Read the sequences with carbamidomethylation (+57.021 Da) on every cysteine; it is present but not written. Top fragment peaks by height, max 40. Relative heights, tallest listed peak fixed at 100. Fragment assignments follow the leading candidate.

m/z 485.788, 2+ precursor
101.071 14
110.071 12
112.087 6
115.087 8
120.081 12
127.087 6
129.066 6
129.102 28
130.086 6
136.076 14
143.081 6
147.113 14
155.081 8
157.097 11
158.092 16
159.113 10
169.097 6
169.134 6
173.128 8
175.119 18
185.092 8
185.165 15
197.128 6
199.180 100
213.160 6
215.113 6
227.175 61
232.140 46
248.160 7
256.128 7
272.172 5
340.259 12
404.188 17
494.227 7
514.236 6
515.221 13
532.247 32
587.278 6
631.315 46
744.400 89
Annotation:
175.119,y1 +R
232.140,y2 +G
404.188,y4 +GD
532.247,y5 +Q
631.315,y6 +V
744.400,y7 +L
227.175,b2 +II
340.259,b3 +L
158.092,y1-17
215.113,y2-17
514.236,y5-18
515.221,y5-17
199.180,a2
185.165,int(LV-28)
213.160,int(LV)
101.071,Imm-Q
112.087,Imm-R-17
Best match: IILVQGDGR
Confidence: 99%
Calculated monoisotopic mass: 969.5607 Da
Share of listed intensity explained: 71%
Taxon: Brugia malayi
Precursor neutral mass: 969.561 Da

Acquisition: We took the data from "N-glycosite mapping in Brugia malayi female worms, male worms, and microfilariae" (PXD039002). Taxonomy: Brugia malayi. Sample conditions: material: whole worms; time: adult male; treatment: PNGase F deglycosylation in 18O water; extract: total tryptic peptides (no enrichment). Enzyme used for proteolysis: trypsin. Measured on Q Exactive.